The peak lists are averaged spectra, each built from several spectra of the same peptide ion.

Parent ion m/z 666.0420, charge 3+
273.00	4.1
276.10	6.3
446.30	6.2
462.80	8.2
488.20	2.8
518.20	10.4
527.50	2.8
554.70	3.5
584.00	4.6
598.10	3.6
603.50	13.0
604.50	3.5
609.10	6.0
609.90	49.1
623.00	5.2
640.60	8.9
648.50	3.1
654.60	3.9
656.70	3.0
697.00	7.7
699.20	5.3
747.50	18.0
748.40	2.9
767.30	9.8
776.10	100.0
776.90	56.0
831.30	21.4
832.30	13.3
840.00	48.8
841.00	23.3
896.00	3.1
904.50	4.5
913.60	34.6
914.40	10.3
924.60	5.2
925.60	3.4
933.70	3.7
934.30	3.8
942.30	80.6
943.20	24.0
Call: IGFQGTLLIEPKPQEPTK
Confidence in the match: 99%
PTMs: none
Formula: C92H150N22O27
Bonds covered: 9 of 17
Taxon: Escherichia coli
Residues the ladder does not order: P11-K18
Labelled peaks: 446.30 = b4 | 462.80 = y8(2+) | 527.50 = y9(2+) | 584.00 = y10(2+) | 603.50 = y16-H2O(3+) | 640.60 = y11(2+) or b12-H2O(2+) | 697.00 = y12(2+) | 747.50 = y13(2+) | 767.30 = y14-H2O(2+) or y14-NH3(2+) | 776.10 = y14(2+) | 831.30 = y15-H2O(2+) or y15-NH3(2+) | 840.00 = y15(2+) | 913.60 = y16(2+) | 924.60 = y8 | 942.30 = y17(2+)

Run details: Organism of origin: Escherichia coli. MS2 fragmentation method: CID. Fragment tolerance: 0.5 m/z.